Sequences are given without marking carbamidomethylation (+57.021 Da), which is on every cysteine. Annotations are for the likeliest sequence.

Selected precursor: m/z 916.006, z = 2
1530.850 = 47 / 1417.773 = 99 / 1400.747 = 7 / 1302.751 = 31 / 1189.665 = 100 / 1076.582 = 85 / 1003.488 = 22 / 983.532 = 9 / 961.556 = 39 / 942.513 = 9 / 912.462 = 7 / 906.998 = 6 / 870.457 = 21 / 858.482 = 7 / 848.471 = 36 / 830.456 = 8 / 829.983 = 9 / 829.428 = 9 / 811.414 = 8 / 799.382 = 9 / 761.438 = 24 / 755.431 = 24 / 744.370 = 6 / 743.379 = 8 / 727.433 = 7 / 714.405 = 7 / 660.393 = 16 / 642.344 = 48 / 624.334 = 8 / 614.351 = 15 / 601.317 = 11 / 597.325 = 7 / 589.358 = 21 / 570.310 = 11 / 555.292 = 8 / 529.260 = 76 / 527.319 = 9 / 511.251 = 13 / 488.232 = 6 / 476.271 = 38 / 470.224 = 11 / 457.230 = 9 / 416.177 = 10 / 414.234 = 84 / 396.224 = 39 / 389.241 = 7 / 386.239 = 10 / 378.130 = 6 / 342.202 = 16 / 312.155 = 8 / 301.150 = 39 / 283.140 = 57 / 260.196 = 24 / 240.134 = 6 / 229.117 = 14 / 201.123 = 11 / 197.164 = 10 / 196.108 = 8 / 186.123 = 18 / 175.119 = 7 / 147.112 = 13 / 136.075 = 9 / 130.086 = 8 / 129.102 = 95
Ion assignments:
129.102 y1-H2O+
130.086 y1-NH3+
147.112 y1+
186.123 internal GK
201.123 internal LS
229.117 internal ID
260.196 y2+
283.140 b3-H2O+
301.150 b3+
342.202 internal IDI
386.239 a4+
389.241 y3+
396.224 b4-H2O+
414.234 b4+
457.230 internal DIID
476.271 y4+
511.251 b5-H2O+
529.260 b5+
589.358 y5+
614.351 a6+
624.334 b6-H2O+
642.344 b6+
660.393 y6+
727.433 a7+
755.431 b7+
761.438 y7+
829.983 y15++
830.456 y8-H2O+
848.471 y8+
858.482 y16++
870.457 b8+
906.998 precursor-H2O++
961.556 y9+
983.532 b9+
1076.582 y10+
1189.665 y11+
1302.751 y12+
1400.747 y13-NH3+
1417.773 y13+
1530.850 y14+
Interpretation: DGKIDIIDLSTALSELK
Confidence: 0.99
PTMs: none | Molecular formula: C80H139N19O29 | Theoretical neutral mass: 1829.9986 Da | Explained intensity: 85% | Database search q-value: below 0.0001 | Protein match: SLC25A23S (MEDL_18831, A0A8S3RCR9) | Location: 31-47 | Taxon: Mytilus edulis | Neutral mass: 1829.997 Da | Residues the ladder does not order: none

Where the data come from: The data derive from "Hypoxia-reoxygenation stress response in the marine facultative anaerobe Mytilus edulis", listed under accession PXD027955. The sample analysed here came from Mytilus edulis. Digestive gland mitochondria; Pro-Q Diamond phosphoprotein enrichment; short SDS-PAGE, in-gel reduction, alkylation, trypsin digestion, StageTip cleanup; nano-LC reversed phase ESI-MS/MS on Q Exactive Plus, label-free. Sample conditions: material: digestive gland mitochondria; extract: phosphoprotein enrichment; treatment: hypoxia-reoxygenation (10 min anoxia, 15 min reoxygenation). Digestion enzyme: trypsin.